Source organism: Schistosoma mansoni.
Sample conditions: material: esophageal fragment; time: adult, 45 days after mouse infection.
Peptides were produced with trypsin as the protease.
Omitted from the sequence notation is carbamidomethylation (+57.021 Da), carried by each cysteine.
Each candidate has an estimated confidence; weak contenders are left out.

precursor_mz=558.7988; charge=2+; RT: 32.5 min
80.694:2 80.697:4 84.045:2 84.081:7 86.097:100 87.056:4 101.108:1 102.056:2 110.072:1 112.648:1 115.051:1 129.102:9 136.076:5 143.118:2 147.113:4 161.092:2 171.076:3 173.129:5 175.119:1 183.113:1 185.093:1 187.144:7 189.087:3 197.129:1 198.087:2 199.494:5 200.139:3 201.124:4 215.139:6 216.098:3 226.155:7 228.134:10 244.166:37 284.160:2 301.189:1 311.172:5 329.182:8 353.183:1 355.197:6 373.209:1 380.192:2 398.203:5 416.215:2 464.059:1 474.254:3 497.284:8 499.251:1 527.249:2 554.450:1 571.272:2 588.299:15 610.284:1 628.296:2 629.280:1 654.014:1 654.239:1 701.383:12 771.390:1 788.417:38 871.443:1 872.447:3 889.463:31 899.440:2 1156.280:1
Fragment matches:
mz,ion
147.113,y1
244.166,y2
373.209,y3
474.254,y4
588.299,y5
701.383,y6
788.417,y7
889.463,y8
115.051,b2
228.134,b3
329.182,b4
416.215,b5
129.102,y1-H2O
226.155,y2-H2O
355.197,y3-H2O
571.272,y5-NH3
771.390,y7-NH3
311.172,b4-H2O
398.203,b5-H2O
87.056,a2
200.139,a3
301.189,a4
161.092,int. TS-CO
171.076,int. TS-H2O
173.129,int. SL-CO
183.113,int. SL-H2O
187.144,int. LT-CO
189.087,int. TS
197.129,int. LT-H2O
198.087,int. NT-H2O
201.124,int. SL
215.139,int. LT
216.098,int. NT
84.045,immonium E-H2O
84.081,immonium K-NH3
86.097,immonium L/I
101.108,immonium K
102.056,immonium E
Top candidate: GGLTSLNTEPK (prob. 99%)
Formula: C47H81N13O18 | Theoretical neutral mass: 1115.5823 Da | Error: +0.7 ppm | Explained intensity: 87% | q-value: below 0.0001 | Neutral mass: 1115.583 Da | Order taken from the database: none